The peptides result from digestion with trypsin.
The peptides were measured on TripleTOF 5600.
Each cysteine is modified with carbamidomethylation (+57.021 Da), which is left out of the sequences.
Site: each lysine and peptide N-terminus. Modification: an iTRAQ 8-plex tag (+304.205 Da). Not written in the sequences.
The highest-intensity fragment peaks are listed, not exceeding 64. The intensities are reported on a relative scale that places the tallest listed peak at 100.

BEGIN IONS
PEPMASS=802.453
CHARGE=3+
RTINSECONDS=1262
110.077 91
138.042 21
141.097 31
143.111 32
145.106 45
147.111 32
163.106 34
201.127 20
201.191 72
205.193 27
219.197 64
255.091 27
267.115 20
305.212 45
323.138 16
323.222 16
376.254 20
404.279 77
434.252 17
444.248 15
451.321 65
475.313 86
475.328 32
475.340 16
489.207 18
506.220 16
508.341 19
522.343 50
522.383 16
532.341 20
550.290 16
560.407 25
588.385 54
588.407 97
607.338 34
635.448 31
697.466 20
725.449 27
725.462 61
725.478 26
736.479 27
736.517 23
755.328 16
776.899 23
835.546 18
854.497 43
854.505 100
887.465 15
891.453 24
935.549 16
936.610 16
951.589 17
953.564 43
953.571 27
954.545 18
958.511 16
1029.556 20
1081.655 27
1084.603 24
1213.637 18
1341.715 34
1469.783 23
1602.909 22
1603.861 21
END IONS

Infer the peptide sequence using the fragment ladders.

The precursor at m/z 802.453, charge 3+, has a neutral mass of 2404.337 Da.

y series, read from the C-terminus, beginning at water plus a proton (19.018):
y1 451.321: +432.303 = K(+304.21)
y3 635.448: +184.127 = possibly A + L/I
y4 736.479: +101.031 = T
y5 835.546: +99.067 = V
y6 936.610: +101.064 = T
From the last y ion to the whole peptide (MH+): 1468.73 = a gap that this step does not resolve

Starting from a proton (1.007), the b series reads from the N-terminus:
b1 404.279: +403.272 = V with the terminal +304.21
b2 475.313: +71.034 = A
b3 588.407: +113.094 = L/I
b4 725.462: +137.055 = H
b5 854.505: +129.043 = E
b6 953.571: +99.066 = V
b7 1084.603: +131.032 = M
b8 1213.637: +129.034 = E
b9 1341.715: +128.078 = Q
b10 1469.783: +128.068 = Q

Reading, N- to C-terminus: VALHEVMEQQTVT[184.127 Da]K (unresolved stretches are given as masses). L stands for leucine or isoleucine, which have the same mass.

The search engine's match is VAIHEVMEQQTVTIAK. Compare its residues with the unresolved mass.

184.127: IA, 184.121 by calculation
Its calculated mass is 2404.361 Da, and the precursor gives 2404.337.

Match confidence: 0.99
Fragment assignments: y1+ = 451.321, y3+ = 635.448, y4+ = 736.479, y5+ = 835.546, y6+ = 936.610, b1+ = 404.279, b2+ = 475.313, b3+ = 588.407, b4+ = 725.462, b5+ = 854.505, b6+ = 953.571, b7+ = 1084.603, b8+ = 1213.637, b8++ = 607.338, b9+ = 1341.715, b10+ = 1469.783, b6-H2O+ = 935.549, b11-H2O++ = 776.899, a3+ = 560.407, a4+ = 697.466, intact tag = 305.212